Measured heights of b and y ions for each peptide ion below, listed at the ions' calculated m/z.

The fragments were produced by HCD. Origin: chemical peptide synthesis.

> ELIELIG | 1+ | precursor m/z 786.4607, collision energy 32
189.123 : 70 y2
243.134 : 999 b2
356.218 : 649 b3
485.261 : 689 b4
598.345 : 220 b5

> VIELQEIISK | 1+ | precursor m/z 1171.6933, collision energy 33
147.113 : 10 y1
213.160 : 180 b2
234.145 : 100 y2
342.202 : 519 b3
347.229 : 110 y3
455.286 : 260 b4
460.313 : 240 y4
583.345 : 320 b5
589.356 : 190 y5
712.388 : 999 b6
717.414 : 130 y6
825.472 : 370 b7
830.498 : 120 y7
938.556 : 60 b8
959.541 : 80 y8
1025.588 : 20 b9

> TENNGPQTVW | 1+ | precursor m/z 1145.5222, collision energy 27
205.097 : 113 y1
459.183 : 81 b4
516.205 : 242 b5
630.325 : 999 y5
687.346 : 274 y6
741.316 : 274 b7
801.389 : 97 y7
842.364 : 451 b8
915.432 : 129 y8
941.432 : 580 b9

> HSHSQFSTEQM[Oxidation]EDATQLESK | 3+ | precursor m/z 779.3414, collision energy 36
147.113 : 300 y1
225.098 : 759 b2
234.145 : 999 y2
289.128 : 490 b5^2+
362.157 : 140 b3
362.662 : 529 b6^2+
363.187 : 370 y3
406.178 : 380 b7^2+
449.189 : 290 b4
456.702 : 100 b8^2+
476.271 : 649 y4
521.223 : 120 b9^2+
577.248 : 789 b5
585.252 : 220 b10^2+
604.330 : 390 y5
705.378 : 589 y6
724.316 : 859 b6
776.415 : 749 y7
811.348 : 270 b7
891.442 : 699 y8
912.396 : 100 b8
1020.484 : 679 y9
1041.438 : 639 b9
1167.520 : 150 y10
1169.497 : 150 b10

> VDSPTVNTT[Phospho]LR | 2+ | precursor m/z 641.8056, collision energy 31
175.119 : 789 y1
215.103 : 999 b2
288.203 : 719 y2
302.135 : 270 b3
491.242 : 649 y8^2+
534.758 : 300 y9^2+
570.265 : 160 y4
599.304 : 160 b6
684.308 : 749 y5
783.376 : 460 y6
884.424 : 500 y7
981.477 : 430 y8
1068.509 : 160 y9
1183.535 : 180 y10